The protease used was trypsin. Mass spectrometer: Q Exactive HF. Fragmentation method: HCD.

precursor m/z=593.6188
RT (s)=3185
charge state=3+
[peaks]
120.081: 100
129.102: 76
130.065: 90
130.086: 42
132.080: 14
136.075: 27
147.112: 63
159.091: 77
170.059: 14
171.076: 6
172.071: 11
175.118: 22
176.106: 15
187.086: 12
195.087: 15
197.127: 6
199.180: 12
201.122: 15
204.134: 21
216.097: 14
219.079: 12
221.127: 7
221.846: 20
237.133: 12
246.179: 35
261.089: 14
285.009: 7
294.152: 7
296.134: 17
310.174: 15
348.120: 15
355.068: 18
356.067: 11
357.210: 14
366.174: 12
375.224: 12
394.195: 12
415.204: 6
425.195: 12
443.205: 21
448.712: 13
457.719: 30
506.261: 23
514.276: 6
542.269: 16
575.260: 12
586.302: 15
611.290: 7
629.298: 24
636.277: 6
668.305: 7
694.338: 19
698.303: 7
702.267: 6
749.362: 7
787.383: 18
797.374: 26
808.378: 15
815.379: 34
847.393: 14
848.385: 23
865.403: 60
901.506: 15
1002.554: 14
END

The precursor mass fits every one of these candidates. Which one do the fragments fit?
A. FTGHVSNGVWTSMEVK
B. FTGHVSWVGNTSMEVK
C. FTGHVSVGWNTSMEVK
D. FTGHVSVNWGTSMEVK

FTGHVSWVGNTSMEVK, choice B.

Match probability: 99%
Fragment assignments:
147.112,y1
246.179,y2
375.224,y3
506.261,y4
694.338,y6
808.378,y7
865.403,y8
443.205,b4
542.269,b5
629.298,b6
815.379,b7
129.102,y1-H2O
130.086,y1-NH3
357.210,y3-H2O
847.393,y8-H2O
848.385,y8-NH3
425.195,b4-H2O
611.290,b6-H2O
797.374,b7-H2O
221.127,a2
415.204,a4
514.276,a5
787.383,a7
172.071,internal GN
195.087,internal GH
216.097,internal NT
219.079,internal SM
237.133,internal HV
261.089,internal ME
294.152,internal GHV
296.134,internal TGH
348.120,internal SME
120.081,F immonium
159.091,W immonium